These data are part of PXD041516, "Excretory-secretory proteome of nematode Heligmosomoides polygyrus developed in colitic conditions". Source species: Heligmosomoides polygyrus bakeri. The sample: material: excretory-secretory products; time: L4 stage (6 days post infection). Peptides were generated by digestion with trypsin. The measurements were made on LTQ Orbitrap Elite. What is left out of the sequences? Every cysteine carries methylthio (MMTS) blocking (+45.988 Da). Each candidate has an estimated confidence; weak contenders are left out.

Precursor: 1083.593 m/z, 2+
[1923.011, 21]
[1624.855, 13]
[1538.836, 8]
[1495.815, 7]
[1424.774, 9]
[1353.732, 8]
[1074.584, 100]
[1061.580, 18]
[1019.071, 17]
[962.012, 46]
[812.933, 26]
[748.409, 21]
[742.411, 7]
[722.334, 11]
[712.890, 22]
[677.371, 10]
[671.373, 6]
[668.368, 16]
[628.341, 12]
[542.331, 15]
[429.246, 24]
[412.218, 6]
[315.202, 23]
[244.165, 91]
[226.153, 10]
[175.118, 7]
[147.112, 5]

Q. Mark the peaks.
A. 147.112 = y1, 226.153 = y2-H2O, 244.165 = y2, 315.202 = y3, 412.218 = y4-NH3, 429.246 = y4, 542.331 = y5, 628.341 = b5, 668.368 = b12-H2O++, 671.373 = y6, 677.371 = b12++, 712.890 = b13++, 742.411 = y7, 748.409 = b14++, 812.933 = b15++, 962.012 = b18++, 1019.071 = y19++, 1074.584 = p-H2O++, 1353.732 = b12, 1424.774 = b13, 1495.815 = b14, 1538.836 = y15, 1624.855 = b15, 1923.011 = b18

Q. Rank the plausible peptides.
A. ETQLRPILETTAAAEINAPK - 99%

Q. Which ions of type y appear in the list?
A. y1, y2, y3, y4, y5, y6, y7, y15 and y19.

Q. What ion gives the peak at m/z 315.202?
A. m/z 315.202: y3, the last 3 residues (APK), charge 1+.